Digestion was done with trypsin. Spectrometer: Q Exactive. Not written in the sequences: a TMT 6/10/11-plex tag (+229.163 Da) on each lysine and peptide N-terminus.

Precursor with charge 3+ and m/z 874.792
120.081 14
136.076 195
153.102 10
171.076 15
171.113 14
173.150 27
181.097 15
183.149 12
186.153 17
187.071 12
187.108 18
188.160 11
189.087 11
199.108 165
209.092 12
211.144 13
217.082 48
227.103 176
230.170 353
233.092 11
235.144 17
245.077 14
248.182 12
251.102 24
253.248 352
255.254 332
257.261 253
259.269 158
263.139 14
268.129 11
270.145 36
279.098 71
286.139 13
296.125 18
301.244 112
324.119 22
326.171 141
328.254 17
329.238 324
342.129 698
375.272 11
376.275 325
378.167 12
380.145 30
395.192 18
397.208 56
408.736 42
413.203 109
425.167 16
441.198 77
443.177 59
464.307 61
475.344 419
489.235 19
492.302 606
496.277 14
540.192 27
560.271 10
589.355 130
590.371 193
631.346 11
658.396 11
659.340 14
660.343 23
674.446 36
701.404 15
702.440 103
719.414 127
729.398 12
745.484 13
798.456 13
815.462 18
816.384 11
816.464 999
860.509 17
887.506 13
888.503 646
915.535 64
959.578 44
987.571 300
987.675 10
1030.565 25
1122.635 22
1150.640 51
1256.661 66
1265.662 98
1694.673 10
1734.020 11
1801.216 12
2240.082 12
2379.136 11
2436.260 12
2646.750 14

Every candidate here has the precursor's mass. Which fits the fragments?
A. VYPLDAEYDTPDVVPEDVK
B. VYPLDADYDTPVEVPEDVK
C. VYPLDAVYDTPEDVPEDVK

Answer: C, VYPLDAVYDTPEDVPEDVK. The b and y ions that match come to 12 for A, 12 for B and 17 for C.

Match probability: 0.99
Peak labels:
m/z 816.464: y5
m/z 342.129: internal-PED
m/z 888.503: b6
m/z 492.302: b2
m/z 475.344: y2
m/z 230.170: tag ion
m/z 376.275: y1
m/z 329.238: b1
m/z 987.571: b7
m/z 136.076: imm(Y)
m/z 590.371: y3
m/z 227.103: internal-PE
m/z 199.108: internal-TP
m/z 326.171: internal-PLD
m/z 589.355: b3
m/z 719.414: y4
m/z 301.244: a1
m/z 702.440: b4
m/z 1265.662: b9
m/z 441.198: internal-PEDV
m/z 279.098: internal-YD
m/z 1256.661: y9
m/z 915.535: y6
m/z 464.307: a2
m/z 443.177: internal-DTPE
m/z 397.208: internal-PLDA
m/z 1150.640: b8
m/z 217.082: internal-DT
m/z 959.578: a7
m/z 408.736: y5^2
m/z 674.446: a4
m/z 380.145: internal-YDT
m/z 1030.565: y7
m/z 251.102: internal-YD-CO
m/z 324.119: internal-PED-H2O
m/z 1122.635: a8
m/z 489.235: internal-YPLD
m/z 860.509: a6
m/z 235.144: internal-VY-CO
m/z 181.097: internal-TP-H2O
m/z 701.404: y4-H2O
m/z 245.077: internal-ED
m/z 496.277: internal-PLDAV
m/z 171.113: internal-AV
m/z 659.340: internal-PLDAVY
m/z 263.139: internal-VY
m/z 798.456: y5-H2O
m/z 286.139: internal-DAV
m/z 211.144: internal-PL
m/z 187.071: internal-DA
m/z 209.092: internal-PE-H2O
m/z 183.149: internal-PL-CO
m/z 378.167: internal-VYD
m/z 189.087: internal-DT-CO